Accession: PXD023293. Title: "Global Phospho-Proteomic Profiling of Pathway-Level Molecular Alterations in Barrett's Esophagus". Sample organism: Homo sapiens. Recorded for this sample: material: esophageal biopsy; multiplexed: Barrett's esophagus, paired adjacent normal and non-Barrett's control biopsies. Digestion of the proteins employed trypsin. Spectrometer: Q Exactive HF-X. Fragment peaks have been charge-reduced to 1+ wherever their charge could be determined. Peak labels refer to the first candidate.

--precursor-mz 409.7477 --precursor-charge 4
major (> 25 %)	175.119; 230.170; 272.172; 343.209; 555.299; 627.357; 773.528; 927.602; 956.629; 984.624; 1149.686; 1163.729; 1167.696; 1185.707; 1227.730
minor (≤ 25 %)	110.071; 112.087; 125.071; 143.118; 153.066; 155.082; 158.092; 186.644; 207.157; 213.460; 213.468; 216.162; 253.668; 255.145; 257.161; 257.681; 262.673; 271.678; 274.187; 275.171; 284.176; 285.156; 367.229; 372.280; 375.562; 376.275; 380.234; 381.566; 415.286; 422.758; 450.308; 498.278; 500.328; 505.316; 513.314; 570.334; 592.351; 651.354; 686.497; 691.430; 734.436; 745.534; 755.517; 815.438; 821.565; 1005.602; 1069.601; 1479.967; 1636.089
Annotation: 110.071 H immonium, 112.087 R-NH3 immonium, 158.092 y1-NH3, 175.119 y1, 230.170 cleaved tag, 257.161 y2-NH3, 274.187 y2, 498.278 y4, 555.299 y5, 686.497 b2, 745.534 a3, 755.517 b3-H2O, 773.528 b3, 927.602 b5, 956.629 a6, 984.624 b6
Hits:
* [TMT6plex]-VK[TMT6plex]SPGGPGSHVR - 99%
Error: -0.3 ppm | Share of listed intensity explained: 30% | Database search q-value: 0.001 | Species: Homo sapiens | Neutral mass: 1634.962 Da